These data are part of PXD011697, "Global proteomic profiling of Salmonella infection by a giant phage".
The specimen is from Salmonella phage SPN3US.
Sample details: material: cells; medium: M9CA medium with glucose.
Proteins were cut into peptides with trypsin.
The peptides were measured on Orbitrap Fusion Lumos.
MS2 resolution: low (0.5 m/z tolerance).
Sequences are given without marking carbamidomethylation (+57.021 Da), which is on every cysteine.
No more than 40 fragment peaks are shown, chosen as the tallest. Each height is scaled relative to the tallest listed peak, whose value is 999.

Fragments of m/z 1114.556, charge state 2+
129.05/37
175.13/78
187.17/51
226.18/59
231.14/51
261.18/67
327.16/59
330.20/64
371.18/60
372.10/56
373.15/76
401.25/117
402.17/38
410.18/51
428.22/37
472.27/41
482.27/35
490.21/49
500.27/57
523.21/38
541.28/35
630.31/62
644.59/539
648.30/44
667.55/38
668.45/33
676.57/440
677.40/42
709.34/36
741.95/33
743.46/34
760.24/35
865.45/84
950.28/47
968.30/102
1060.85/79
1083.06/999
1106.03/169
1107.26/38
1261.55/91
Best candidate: TEVAVVYDPM[+15.9949]RNELFTATR, strong, 90%
PTMs: oxidation on M10 | Bonds covered: 5 of 18 | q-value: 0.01 | Observed mass: 2227.097 Da | Order not shown by the fragments: T1-E2, V3-A4, V6-D8, P9-T18
Ions assigned:
676.57 → y11++
401.25 → b4
968.30 → b17-H2O++ or b17-NH3++
175.13 → y1
373.15 → a4
500.27 → b5
231.14 → b2
472.27 → a5
402.17 → b4 isotope
482.27 → b5-H2O